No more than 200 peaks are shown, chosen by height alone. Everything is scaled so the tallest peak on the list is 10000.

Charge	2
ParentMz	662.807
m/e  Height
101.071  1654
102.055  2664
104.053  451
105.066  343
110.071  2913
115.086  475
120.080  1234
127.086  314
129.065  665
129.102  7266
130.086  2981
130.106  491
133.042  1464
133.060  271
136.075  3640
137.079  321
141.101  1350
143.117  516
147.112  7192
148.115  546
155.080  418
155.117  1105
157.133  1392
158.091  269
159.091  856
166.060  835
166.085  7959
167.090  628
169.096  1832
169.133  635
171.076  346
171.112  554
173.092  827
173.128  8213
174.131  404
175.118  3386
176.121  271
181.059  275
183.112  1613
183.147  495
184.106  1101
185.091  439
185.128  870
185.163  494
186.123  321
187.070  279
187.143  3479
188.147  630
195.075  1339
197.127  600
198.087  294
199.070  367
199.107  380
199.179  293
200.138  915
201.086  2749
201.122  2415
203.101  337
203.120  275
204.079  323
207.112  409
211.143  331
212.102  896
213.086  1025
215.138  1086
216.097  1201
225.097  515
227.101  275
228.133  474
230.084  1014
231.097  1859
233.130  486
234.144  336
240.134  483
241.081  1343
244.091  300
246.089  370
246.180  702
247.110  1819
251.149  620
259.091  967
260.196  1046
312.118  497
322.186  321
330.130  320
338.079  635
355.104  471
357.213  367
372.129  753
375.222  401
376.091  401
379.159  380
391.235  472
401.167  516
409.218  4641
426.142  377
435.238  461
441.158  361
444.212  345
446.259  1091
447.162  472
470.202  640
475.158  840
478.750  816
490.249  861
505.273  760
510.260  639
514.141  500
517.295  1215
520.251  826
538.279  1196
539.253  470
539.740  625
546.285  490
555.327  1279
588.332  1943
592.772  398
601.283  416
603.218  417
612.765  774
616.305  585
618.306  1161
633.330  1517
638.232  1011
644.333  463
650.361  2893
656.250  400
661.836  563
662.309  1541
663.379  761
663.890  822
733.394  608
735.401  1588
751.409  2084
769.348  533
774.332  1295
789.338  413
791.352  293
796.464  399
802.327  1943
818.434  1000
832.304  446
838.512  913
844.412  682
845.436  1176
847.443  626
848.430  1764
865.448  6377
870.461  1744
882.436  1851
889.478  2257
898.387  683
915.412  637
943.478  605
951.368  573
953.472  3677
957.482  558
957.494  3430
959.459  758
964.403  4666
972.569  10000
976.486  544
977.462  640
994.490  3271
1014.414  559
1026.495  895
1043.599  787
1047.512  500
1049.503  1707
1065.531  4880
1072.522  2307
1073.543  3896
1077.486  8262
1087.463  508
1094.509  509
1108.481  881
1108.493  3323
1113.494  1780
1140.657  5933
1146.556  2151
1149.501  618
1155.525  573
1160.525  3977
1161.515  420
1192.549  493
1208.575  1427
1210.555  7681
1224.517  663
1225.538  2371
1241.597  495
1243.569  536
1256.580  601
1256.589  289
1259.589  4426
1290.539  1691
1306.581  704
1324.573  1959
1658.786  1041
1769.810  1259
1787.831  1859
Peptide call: NPC(+57.02)AM(+15.99)FAAGEIK (prob. 99%)
Mods: carbamidomethylation on C3 and oxidation on M5; Bond coverage: 10 of 11; Species: Homo sapiens; Measured neutral mass: 1323.599 Da
Assignments: 102.055 (immonium E); 104.053 (immonium M); 120.080 (immonium F); 129.102 (y1-H2O); 130.086 (y1-NH3); 130.106 (y1-H2O iso1); 133.042 (immonium C(cam)); 147.112 (y1); 148.115 (y1 iso1); 184.106 (a2); 195.075 (b2-NH3); 212.102 (b2); 260.196 (y2); 355.104 (b3-NH3); 372.129 (b3); 426.142 (b4-NH3); 446.259 (y4); 517.295 (y5); 588.332 (y6); 735.401 (y7); 818.434 (y8-CH4SO); 882.436 (y8); 889.478 (y9-CH4SO); 953.472 (y9); 1049.503 (y10-CH4SO); 1113.494 (y10); 1146.556 (y11-CH4SO); 1192.549 (y11-H2O); 1210.555 (y11)

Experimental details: The sample under study is from Homo sapiens. Digestion protease: trypsin. Note that the instrument was Q Exactive. These are deconvoluted peaks, so an ion of higher charge, the precursor included, can appear at its 1+ m/z.